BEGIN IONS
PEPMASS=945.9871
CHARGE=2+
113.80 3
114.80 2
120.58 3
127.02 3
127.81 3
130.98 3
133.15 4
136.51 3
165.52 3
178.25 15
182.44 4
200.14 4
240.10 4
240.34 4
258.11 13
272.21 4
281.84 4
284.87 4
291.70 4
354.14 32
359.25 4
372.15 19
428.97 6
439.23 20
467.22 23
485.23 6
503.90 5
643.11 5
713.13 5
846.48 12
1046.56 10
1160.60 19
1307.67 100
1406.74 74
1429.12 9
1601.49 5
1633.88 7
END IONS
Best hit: EQNIVFNAETYSNLIK[Label:13C(6)15N(2)]
How sure: 90%
Alternative assignments: none
Mods: a heavy SILAC label on K16 | Elemental formula: C78[13C]6H131N19[15N]2O28 | Calculated monoisotopic mass: 1889.9614 Da | Precursor error: -0.9 ppm | Matched intensity: 71% | Cleavages seen: 7 of 15 | Protein match: Leucine-rich PPR motif-containing protein, mitochondrial (LRPPRC, P42704) | Location: 1060-1075 | Taxon: Homo sapiens | Measured neutral mass: 1889.960 Da | Order not fixed by the main ion series: E1-Q2, A8-E9, T10-K16
Identified fragments: 846.48 y7 | 1046.56 y9 | 1160.60 y10 | 1307.67 y11 | 1406.74 y12 | 1633.88 y14 | 258.11 b2 | 372.15 b3 | 485.23 b4 | 240.10 b2-H2O | 354.14 b3-H2O | 467.22 b4-H2O

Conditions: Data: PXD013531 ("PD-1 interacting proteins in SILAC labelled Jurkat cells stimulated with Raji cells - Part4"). The sample originates from Homo sapiens. The sample: strain: Jurkat T cells with heavy-labelled Raji B cells; material: PD-1-OST affinity-purified complexes from cell lysate; extract: Strep-Tactin affinity purification. Digestion was done with trypsin. MS/MS acquired on Orbitrap Fusion Lumos. The software merged each recognised isotope cluster into one peak at charge 1.